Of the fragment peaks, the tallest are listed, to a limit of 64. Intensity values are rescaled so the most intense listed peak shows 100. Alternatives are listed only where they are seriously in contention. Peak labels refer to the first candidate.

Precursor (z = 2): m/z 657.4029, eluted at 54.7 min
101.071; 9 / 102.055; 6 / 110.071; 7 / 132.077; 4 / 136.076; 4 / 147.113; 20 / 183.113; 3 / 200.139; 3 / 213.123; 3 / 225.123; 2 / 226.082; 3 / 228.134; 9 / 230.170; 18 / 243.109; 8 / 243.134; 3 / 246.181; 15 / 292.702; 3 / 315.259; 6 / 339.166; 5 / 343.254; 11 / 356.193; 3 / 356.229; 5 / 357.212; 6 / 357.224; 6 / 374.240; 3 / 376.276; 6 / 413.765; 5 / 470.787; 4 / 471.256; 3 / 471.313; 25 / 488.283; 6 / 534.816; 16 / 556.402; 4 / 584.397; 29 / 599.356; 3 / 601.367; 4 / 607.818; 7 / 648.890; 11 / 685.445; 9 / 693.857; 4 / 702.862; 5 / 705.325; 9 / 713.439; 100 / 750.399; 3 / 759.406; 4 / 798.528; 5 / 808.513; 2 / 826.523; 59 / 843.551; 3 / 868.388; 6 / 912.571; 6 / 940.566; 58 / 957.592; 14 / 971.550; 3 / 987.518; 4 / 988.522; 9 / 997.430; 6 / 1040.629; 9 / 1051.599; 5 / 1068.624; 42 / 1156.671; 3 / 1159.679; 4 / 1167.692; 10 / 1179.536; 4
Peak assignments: 826.52: b5, 584.40: b3, 230.17: cleaved tag, 343.25: b1, 648.89: precursor-17^2, 101.07: Imm-Q, 488.28: y4, 102.06: Imm-E, 315.26: a1, 798.53: a5, 356.23: y3-17, 556.40: a3, 971.55: y8, 471.26: y4-17, 808.51: b5-18
Shortlist:
1) [+229.1629]-LLQLEDVVR (50%)
2) [+229.1629]-LLQELDVVR (40%)
Two adjacent residues could be the other way round.
Neutral mass: 1312.791 Da

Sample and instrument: Biological source: Mus musculus. Sample details: strain: C57BL/6J; material: quadriceps muscle; extract: TiO2 phosphopeptide enrichment (acetyl-lysine flow-through); sex: female; mixed groups: young, aged, aged + Corylin, pooled reference. The proteins underwent trypsin digestion. Data acquired on Orbitrap Fusion Lumos.